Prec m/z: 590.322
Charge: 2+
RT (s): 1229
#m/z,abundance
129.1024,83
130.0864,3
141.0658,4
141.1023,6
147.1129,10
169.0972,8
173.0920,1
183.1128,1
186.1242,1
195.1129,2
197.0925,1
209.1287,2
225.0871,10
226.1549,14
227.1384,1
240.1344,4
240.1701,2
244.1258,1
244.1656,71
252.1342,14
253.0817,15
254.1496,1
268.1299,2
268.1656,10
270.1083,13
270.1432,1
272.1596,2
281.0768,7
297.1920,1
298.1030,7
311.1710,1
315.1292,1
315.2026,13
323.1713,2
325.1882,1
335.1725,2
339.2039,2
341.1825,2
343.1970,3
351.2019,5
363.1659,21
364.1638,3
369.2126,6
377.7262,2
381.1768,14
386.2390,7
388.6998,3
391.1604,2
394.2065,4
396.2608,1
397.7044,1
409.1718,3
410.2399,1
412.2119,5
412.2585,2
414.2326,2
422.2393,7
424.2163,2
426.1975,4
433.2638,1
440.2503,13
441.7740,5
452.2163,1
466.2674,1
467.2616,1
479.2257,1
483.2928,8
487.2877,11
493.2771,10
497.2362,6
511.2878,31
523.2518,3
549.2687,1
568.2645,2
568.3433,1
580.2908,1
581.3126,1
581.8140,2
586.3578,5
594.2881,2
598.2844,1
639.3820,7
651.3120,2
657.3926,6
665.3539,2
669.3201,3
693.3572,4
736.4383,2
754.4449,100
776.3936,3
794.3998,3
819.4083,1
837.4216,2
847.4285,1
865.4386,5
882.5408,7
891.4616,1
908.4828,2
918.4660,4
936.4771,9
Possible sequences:
* (cam)-PEPTKSAPAPK [70%]
Fragment assignments: y1+ 147.11, y2+ 244.17, y3+ 315.20, y4+ 412.26, y5+ 483.29, b3+ 381.18, b8+ 865.44, b9+ 936.48, y1-H2O+ 129.10, y1-NH3+ 130.09, y2-H2O+ 226.15, y2-NH3+ 227.14, y3-H2O+ 297.19, y5-NH3+ 466.27, y9-NH3++ 440.25, b3-H2O+ 363.17, b8-H2O+ 847.43, b8-H2O++ 424.22, b9-H2O+ 918.47, a9+ 908.48, precursor-H2O++ 581.31, precursor-NH3++ 581.81, int(APA) 240.13, int(PTKS) 414.23

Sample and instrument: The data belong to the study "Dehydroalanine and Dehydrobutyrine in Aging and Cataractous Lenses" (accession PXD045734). The sample was obtained from Homo sapiens. Sample conditions: material: lens fiber cells; extract: urea-insoluble fraction. The sample was digested using trypsin. Recorded with HCD fragmentation (instrument: Q Exactive).